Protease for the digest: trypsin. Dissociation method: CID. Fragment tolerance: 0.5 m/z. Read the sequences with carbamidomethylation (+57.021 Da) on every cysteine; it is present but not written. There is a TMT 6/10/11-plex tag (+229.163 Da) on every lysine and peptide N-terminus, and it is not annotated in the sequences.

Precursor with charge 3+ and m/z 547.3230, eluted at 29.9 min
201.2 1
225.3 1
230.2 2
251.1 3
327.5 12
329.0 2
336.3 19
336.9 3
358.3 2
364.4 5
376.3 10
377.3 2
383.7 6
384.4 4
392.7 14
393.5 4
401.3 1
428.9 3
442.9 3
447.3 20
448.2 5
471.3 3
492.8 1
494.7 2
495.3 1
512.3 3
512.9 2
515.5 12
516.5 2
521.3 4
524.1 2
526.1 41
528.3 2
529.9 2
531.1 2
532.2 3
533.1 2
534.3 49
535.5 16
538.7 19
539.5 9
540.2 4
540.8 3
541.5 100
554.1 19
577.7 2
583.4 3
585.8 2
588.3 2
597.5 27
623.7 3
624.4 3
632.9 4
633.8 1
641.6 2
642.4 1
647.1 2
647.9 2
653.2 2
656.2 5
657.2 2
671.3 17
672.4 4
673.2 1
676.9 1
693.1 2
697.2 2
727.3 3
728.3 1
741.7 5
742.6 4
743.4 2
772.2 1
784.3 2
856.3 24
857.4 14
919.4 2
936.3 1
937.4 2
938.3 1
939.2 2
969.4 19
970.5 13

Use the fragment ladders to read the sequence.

The precursor has m/z 547.3230 and charge 3+, which gives a neutral mass of 1638.947 Da.

Starting from water plus a proton (19.018), the y series reads from the C-terminus:
y1 376.3: +357.3 = K(+229.16)
y2 447.3: +71.0 = A
y3 534.3: +87.0 = S
y4 671.3: +137.0 = H
From the last y ion up to MH+: 968.7 = an unassigned stretch

In the b series, reading runs from the N-terminus and begins at a proton (1.007):
b2 471.3: +470.3 = a gap consistent with L/I + Q, after taking off the terminal +229.16
b4 656.2: +184.9 = a gap consistent with A + N, or G + Q
b5 727.3: +71.1 = A
b6 856.3: +129.0 = E
b7 969.4: +113.1 = L/I

Putting the steps together: [gap 470.3][gap 184.9]AELHSAK. This is not a full sequence. Mass does not tell L from I, so L stands for either.

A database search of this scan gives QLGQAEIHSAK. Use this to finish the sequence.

470.3 Da is [+229.1629]-QL, whose residues add up to 470.306.
184.9 Da is GQ, whose residues add up to 185.080.
Its calculated mass is 1638.946 Da, and the precursor gives 1638.947.

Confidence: high, 99%
Matched peaks: 336.3 (y4++), 364.4 (b5++), 376.3 (y1), 377.3 (y1 13C), 392.7 (y5++), 447.3 (y2), 448.2 (y2 13C), 471.3 (b2), 534.3 (y3), 541.5 (prec-H2O+++), 554.1 (b8++), 597.5 (b9++), 656.2 (b4), 657.2 (b4 13C), 671.3 (y4), 672.4 (y4 13C), 727.3 (b5), 728.3 (b5 13C), 856.3 (b6), 857.4 (b6 13C), 969.4 (b7), 970.5 (b7 13C)